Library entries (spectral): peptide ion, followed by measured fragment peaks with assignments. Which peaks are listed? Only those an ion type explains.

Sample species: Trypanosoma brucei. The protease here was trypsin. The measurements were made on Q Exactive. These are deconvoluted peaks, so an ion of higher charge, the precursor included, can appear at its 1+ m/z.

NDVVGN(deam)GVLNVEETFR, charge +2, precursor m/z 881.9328
120.081; 0.249 Imm-F | 158.092; 0.055 y1-NH3 | 175.119; 0.256 y1 | 199.144; 0.053 int(VV) | 202.083; 0.061 a2
228.135; 0.083 int(LN) | 230.077; 0.667 b2 | 301.152; 0.122 a3 | 312.120; 0.069 b3-NH3 | 329.146; 1.000 b3
423.236; 0.052 y3 | 428.217; 0.050 b4 | 552.280; 0.084 y4 | 681.321; 0.090 y5 | 780.392; 0.050 y6
894.440; 0.185 y7 | 1007.521; 0.228 y8 | 1163.608; 0.184 y10 | 1278.638; 0.253 y11 | 1335.657; 0.939 y12
1434.725; 0.317 y13
Confidence: very strong, 99%